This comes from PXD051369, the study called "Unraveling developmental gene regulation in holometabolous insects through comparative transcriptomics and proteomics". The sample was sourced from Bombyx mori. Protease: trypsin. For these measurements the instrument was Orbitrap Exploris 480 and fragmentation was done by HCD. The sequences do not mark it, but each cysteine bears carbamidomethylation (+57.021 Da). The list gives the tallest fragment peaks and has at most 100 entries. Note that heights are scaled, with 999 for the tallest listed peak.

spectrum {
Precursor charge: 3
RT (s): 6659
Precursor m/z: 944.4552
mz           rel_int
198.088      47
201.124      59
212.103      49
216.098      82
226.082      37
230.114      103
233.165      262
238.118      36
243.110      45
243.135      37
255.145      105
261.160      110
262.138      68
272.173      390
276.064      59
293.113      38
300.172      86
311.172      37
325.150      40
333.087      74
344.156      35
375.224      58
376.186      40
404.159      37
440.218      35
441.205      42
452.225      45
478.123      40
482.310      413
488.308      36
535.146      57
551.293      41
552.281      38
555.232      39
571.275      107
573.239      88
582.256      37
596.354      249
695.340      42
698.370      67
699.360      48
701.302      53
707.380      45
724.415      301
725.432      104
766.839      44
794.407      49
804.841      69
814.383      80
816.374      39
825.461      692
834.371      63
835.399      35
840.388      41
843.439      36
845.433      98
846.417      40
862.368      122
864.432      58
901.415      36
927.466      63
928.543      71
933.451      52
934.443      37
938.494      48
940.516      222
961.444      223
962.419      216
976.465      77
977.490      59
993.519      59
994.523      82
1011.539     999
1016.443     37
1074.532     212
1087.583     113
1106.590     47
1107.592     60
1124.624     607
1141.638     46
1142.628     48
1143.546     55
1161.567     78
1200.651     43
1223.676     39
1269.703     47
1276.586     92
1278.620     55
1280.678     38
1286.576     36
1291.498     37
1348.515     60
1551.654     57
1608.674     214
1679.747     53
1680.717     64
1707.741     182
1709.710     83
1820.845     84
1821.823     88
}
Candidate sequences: {"FLDSFDHVLSDCDGVIWTQNPLPR": "99%"}
Chemical formula: C127H187N33O39S
Calculated mass: 2830.3385 Da
Bond coverage: 17 of 23
Residues whose order the peaks leave open: F1-L2, S4-H7, P21-L22, P23-R24
Annotation:
m/z 272.173: y2
m/z 482.310: y4
m/z 596.354: y5
m/z 724.415: y6
m/z 825.461: y7
m/z 1011.539: y8
m/z 1124.624: y9
m/z 1223.676: y10
m/z 698.370: y12++
m/z 261.160: b2
m/z 376.186: b3
m/z 862.368: b7
m/z 961.444: b8
m/z 1074.532: b9
m/z 1161.567: b10
m/z 1276.586: b11
m/z 1551.654: b13
m/z 1608.674: b14
m/z 804.841: b14++
m/z 1707.741: b15
m/z 1820.845: b16
m/z 255.145: y2-NH3
m/z 707.380: y6-NH3
m/z 993.519: y8-H2O
m/z 994.523: y8-NH3
m/z 1107.592: y9-NH3
m/z 1143.546: b10-H2O
m/z 233.165: a2
m/z 933.451: a8
m/z 1679.747: a15
m/z 201.124: LS internal
m/z 212.103: NP internal
m/z 230.114: TQ internal
m/z 243.110: QN internal
m/z 276.064: DC internal
m/z 300.172: IW internal
m/z 333.087: CDG internal
m/z 344.156: TQN internal
m/z 478.123: SDCD internal